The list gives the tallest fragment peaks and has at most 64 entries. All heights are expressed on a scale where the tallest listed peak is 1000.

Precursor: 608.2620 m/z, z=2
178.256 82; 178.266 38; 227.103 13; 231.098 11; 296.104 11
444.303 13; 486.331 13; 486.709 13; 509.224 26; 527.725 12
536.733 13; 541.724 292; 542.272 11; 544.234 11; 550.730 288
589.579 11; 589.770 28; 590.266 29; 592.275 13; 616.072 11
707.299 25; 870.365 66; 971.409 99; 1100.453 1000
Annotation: y2-H2O = 227.10, internal-TE = 231.10, y4 = 509.22, b8-H2O²⁺ = 541.72, b4 = 544.23, b8²⁺ = 550.73, b5 = 707.30, b6 = 870.37, b7 = 971.41, b8 = 1100.45
Putative IDs:
1) REEEYYTEP (very high, 99%)
Mods: none
Calculated monoisotopic mass: 1214.5091 Da
Precursor error: +0.2 ppm
Source protein: Thioredoxin domain-containing protein 15 (TXNDC15, Q96J42)
Organism: Homo sapiens
Precursor neutral mass: 1214.509 Da
Residues whose order the peaks leave open: R1-E4

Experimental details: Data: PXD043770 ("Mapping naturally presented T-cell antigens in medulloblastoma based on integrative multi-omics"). Sample from Homo sapiens. No protease digestion was performed before the peptides were measured. Instrument = Orbitrap Fusion Lumos; fragmentation = CID.